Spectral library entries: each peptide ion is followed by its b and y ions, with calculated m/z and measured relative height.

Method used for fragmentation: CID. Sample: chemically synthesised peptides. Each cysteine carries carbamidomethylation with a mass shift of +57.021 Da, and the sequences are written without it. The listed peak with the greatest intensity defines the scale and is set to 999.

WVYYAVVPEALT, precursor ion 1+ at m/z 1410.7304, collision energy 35
530.2820=70 y5
612.2817=20 b4
629.3505=50 y6
683.3188=70 b5
728.4189=10 y7
782.3872=410 b6
881.4556=999 b7
962.5193=20 y9
978.5084=10 b8
1107.5509=40 b9
1125.5826=20 y10
1178.5880=290 b10
1291.6721=609 b11

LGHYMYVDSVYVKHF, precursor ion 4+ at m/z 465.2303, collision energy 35
166.0863=20 y1
264.8183=50 y6³⁺
301.6414=20 b5²⁺
303.1452=30 y2
308.1717=20 b3
332.1713=20 y8³⁺
347.1896=80 y5²⁺
365.1941=110 y9³⁺
383.1731=70 b6²⁺
396.7238=30 y6²⁺
419.5485=150 y10³⁺
431.2401=20 y3
432.7073=50 b7²⁺
440.2398=160 y7²⁺
471.2350=10 b4
490.2207=50 b8²⁺
497.7533=999 y8²⁺
517.5831=30 y12³⁺
530.3085=50 y4
533.7368=40 b9²⁺
547.2875=779 y9²⁺
563.2694=30 y13³⁺
564.9449=40 b14³⁺
582.2766=559 y14³⁺
583.2710=280 b10²⁺
602.2755=80 b5
628.8192=460 y10²⁺
693.3719=100 y5
694.3394=70 y11²⁺
765.3389=130 b6
775.8710=30 y12²⁺

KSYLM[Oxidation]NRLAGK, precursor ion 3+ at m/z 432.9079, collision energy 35
459.7631=38 y8²⁺
541.2948=170 y9²⁺
547.2948=57 b9²⁺
575.8055=189 b10²⁺
584.8108=999 y10²⁺

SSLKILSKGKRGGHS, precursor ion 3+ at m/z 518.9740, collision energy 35
243.1088=21 y2
349.6883=64 y7²⁺
413.7357=43 y8²⁺
416.2504=43 b4
457.2518=213 y9²⁺
513.2528=999 y5
529.3344=64 b5
570.3358=744 y11²⁺
634.3833=510 y12²⁺
641.3478=21 y6
642.4185=43 b6
656.9066=85 b13²⁺
690.9254=234 y13²⁺
698.3693=128 y7
725.4361=255 b14²⁺
729.4505=21 b7
734.4413=106 y14²⁺
857.5455=21 b8

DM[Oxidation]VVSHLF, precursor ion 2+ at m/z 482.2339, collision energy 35
166.0863=240 y1
252.1343=20 y4²⁺
263.0696=749 b2
279.1703=90 y2
343.1523=70 b6²⁺
351.2027=20 y6²⁺
362.1380=549 b3
399.6944=400 b7²⁺
416.2292=130 y3
424.7204=130 y7²⁺
461.2065=330 b4
503.2613=579 y4
548.2385=40 b5
602.3297=929 y5
685.2974=150 b6
701.3981=999 y6
798.3815=440 b7

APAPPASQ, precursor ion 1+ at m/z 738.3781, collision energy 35
337.1870=30 b4
402.1983=50 y4
499.2511=999 y5
505.2769=70 b6
570.2882=130 y6
592.3090=130 b7
667.3409=20 y7

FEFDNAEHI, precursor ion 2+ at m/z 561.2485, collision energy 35
269.1608=30 y2
277.1183=380 b2
398.2034=50 y3
423.1931=60 y7²⁺
424.1867=60 b3
469.2405=70 y4
487.7143=30 y8²⁺
495.7012=100 b8²⁺
539.2136=110 b4
583.2834=90 y5
653.2566=20 b5
698.3104=210 y6
724.2937=20 b6
845.3788=999 y7
853.3363=10 b7
974.4214=40 y8
990.3952=100 b8

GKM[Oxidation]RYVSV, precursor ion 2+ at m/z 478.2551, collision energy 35
186.1237=166 b2
205.1183=452 y2
304.1867=48 y3
326.6654=24 b5²⁺
376.1996=928 b6²⁺
385.6969=48 y6²⁺
419.7156=999 b7²⁺
449.7444=95 y7²⁺
467.2500=24 y4
489.2602=48 b4
623.3511=143 y5
652.3235=119 b5
751.3920=856 b6
770.3865=500 y6
838.4240=71 b7

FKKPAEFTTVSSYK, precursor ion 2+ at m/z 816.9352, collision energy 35
276.1707=150 b2
310.1761=10 y2
397.2082=20 y3
404.2656=70 b3
484.2402=40 y4
572.3555=20 b5
583.3086=30 y5
615.3060=30 y11²⁺
662.3508=10 b12²⁺
679.3535=559 y12²⁺
684.3563=40 y6
701.3981=40 b6
743.8824=40 b13²⁺
785.4039=150 y7
848.4665=20 b7
932.4724=70 y8
949.5142=20 b8
1061.5150=50 y9
1132.5521=30 y10
1149.6302=40 b10
1229.6049=999 y11
1323.6943=20 b12
1357.6998=90 y12
1486.7577=10 b13

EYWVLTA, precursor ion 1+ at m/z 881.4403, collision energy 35
304.1867=10 y3
403.2551=20 y4
479.1925=140 b3
578.2609=290 b4
589.3344=60 y5
691.3450=959 b5
752.3978=90 y6
792.3926=999 b6

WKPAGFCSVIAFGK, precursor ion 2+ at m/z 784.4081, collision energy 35
315.1815=100 b2
351.2027=20 y3
422.2398=30 y4
535.3239=20 y5
540.2929=10 b5
627.3210=360 y12²⁺
687.3613=10 b6
691.3685=50 y13²⁺
721.4243=20 y7
881.4550=30 y8
1028.5233=20 y9
1033.4924=20 b9
1085.5448=70 y10
1146.5764=30 b10
1156.5819=20 y11
1217.6135=20 b11
1253.6348=999 y12
1364.6820=20 b12